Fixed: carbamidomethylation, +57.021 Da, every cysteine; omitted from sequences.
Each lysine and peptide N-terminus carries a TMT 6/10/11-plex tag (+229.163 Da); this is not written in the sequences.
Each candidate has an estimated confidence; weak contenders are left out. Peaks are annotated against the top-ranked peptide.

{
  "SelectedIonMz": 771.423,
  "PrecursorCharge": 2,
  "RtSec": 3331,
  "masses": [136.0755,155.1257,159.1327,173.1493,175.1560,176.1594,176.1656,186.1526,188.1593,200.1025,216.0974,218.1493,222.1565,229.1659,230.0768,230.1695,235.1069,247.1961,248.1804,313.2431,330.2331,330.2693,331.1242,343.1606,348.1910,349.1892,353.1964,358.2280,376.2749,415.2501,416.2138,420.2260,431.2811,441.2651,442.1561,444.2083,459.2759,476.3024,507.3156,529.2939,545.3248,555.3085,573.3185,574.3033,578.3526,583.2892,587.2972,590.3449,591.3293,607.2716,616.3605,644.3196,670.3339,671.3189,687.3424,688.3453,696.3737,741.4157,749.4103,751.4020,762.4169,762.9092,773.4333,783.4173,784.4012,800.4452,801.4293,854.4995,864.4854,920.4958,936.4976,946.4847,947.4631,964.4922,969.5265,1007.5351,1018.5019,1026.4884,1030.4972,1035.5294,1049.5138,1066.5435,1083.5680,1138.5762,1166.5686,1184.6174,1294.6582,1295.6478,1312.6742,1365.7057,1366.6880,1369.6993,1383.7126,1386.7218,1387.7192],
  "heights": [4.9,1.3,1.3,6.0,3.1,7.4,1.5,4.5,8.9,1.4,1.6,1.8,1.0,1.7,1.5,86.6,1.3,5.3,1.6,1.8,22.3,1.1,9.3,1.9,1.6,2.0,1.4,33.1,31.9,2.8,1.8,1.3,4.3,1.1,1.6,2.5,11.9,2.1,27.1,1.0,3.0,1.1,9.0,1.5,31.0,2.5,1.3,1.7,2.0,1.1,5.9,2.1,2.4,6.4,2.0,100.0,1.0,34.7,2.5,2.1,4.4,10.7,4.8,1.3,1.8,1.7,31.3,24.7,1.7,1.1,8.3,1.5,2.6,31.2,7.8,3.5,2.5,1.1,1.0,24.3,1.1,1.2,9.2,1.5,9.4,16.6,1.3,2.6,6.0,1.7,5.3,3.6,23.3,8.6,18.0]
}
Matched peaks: 376.2749 (y(1)+); 507.3156 (y(2)+); 578.3526 (y(3)+); 741.4157 (y(4)+); 854.4995 (y(5)+); 969.5265 (y(6)+); 1083.5680 (y(7)+); 1184.6174 (y(8)+); 358.2280 (b(1)+); 459.2759 (b(2)+); 573.3185 (b(3)+); 688.3453 (b(4)+); 801.4293 (b(5)+); 964.4922 (b(6)+); 1035.5294 (b(7)+); 1166.5686 (b(8)+); 1066.5435 (y(7)-NH3+); 441.2651 (b(2)-H2O+); 555.3085 (b(3)-H2O+); 670.3339 (b(4)-H2O+); 671.3189 (b(4)-NH3+); 783.4173 (b(5)-H2O+); 784.4012 (b(5)-NH3+); 946.4847 (b(6)-H2O+); 947.4631 (b(6)-NH3+); 1018.5019 (b(7)-NH3+); 330.2331 (a(1)+); 431.2811 (a(2)+); 545.3248 (a(3)+); 773.4333 (a(5)+); 936.4976 (a(6)+); 1007.5351 (a(7)+); 1138.5762 (a(8)+); 762.4169 (parent-H2O++); 762.9092 (parent-NH3++); 216.0974 (TN internal); 230.0768 (ND internal); 235.1069 (YA internal); 331.1242 (TND internal); 343.1606 (NDI internal); 348.1910 (IYA internal); 444.2083 (TNDI internal); 136.0755 (imm Y); 230.1695 (tag ion)
Leading candidate: QTNDIYAMK [99%]
Molecular formula: C62[13C]8H114N14[15N]2O20S
Matched intensity: 79%
Backbone bonds with an ion: 8 of 8
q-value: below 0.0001
Protein match: non-specific serine/threonine protein kinase (sti, M9PI41)

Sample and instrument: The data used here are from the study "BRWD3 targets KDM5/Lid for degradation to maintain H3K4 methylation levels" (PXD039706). Species of origin: Drosophila melanogaster. Sample conditions: material: embryos; time: 18-24 h after egg laying; extract: anti-HA immunoprecipitation; mixed conditions: BRWD3-HA IP and Oregon-R control IP, 3 replicates each. Enzyme used for proteolysis: trypsin. Fragmentation was carried out by HCD, with Orbitrap Fusion as the instrument.